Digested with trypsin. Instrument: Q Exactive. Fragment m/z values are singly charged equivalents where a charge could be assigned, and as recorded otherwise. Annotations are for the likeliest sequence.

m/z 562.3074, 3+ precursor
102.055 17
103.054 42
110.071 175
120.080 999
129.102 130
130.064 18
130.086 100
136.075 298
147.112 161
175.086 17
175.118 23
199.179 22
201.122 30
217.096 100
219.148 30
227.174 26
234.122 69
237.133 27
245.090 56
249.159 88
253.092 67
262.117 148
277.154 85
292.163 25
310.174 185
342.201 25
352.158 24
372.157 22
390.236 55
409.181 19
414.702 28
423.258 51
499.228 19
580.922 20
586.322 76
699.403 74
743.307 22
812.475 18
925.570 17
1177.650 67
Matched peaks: 147.112 y1 +K, 310.174 y2 +Y, 423.258 y3 +L, 586.322 y4 +Y, 699.403 y5 +L, 925.570 y7 +LI, 1177.650 y9 +HD, 262.117 b2 +FN, 409.181 b3 +F, 129.102 y1-H2O, 130.086 y1-NH3, 292.163 y2-H2O, 245.090 b2-NH3, 743.307 b6-NH3, 372.157 b6-NH3(2+), 234.122 a2, 199.179 internal LI-CO, 227.174 internal LI, 237.133 internal VH, 249.159 internal LY-CO, 253.092 internal HD, 277.154 internal LY, 342.201 internal DLI, 352.158 internal VHD, 390.236 internal ILY, 499.228 internal FVHD, 110.071 imm. H, 120.080 imm. F, 136.075 imm. Y
Peptide candidates:
#1 FNFVHDLILYLYK [very high]
Molecular formula: C85H121N17O19 | Precursor mass error: -1.2 ppm | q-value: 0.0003